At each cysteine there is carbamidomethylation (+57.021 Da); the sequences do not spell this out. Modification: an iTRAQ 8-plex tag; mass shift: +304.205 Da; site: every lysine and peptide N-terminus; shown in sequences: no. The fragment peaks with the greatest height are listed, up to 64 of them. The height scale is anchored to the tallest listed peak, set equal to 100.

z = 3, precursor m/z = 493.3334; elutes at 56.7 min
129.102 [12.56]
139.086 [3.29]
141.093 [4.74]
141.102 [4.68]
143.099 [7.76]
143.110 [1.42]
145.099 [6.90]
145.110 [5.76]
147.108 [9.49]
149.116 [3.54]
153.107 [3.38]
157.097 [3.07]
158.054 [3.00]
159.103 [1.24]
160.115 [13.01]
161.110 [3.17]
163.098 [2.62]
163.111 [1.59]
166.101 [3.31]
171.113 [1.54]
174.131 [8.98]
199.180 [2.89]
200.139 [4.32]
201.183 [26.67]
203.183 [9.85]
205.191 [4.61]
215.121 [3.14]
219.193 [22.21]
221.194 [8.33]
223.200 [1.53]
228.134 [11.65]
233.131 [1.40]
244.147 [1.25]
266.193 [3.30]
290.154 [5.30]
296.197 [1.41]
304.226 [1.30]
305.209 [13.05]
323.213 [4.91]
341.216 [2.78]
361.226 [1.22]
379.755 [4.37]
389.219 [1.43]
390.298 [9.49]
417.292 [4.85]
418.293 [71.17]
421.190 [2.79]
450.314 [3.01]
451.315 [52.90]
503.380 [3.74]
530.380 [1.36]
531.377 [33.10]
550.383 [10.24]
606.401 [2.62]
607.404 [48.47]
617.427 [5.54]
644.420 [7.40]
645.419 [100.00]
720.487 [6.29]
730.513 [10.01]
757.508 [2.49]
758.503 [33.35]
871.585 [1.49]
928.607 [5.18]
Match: LINLLGVK (confidence 0.99)
Mods: only the fixed ones
Elemental formula: C55[13C]14H124N16[15N]2O16
Theoretical neutral mass: 1476.9853 Da
Precursor mass error: -4.7 ppm
Backbone bonds with an ion: 7 of 7
Measured neutral mass: 1476.978 Da
Matched peaks: 129.102 is int. GV-CO, 157.097 is int. GV, 171.113 is int. LG, 200.139 is int. IN-CO, 228.134 is int. IN, 305.209 is cleaved tag, 341.216 is int. INL, 390.298 is a1, 417.292 is y5++, 418.293 is b1, 451.315 is y1, 503.380 is a2, 531.377 is b2, 550.383 is y2, 607.404 is y3, 617.427 is a3, 645.419 is b3, 720.487 is y4, 730.513 is a4, 758.503 is b4, 871.585 is b5, 928.607 is b6

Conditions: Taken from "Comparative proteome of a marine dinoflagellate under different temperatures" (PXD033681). This one is from Prorocentrum donghaiense. Peptides were generated by digestion with trypsin. Mass spectrometer Q Exactive, fragmentation HCD.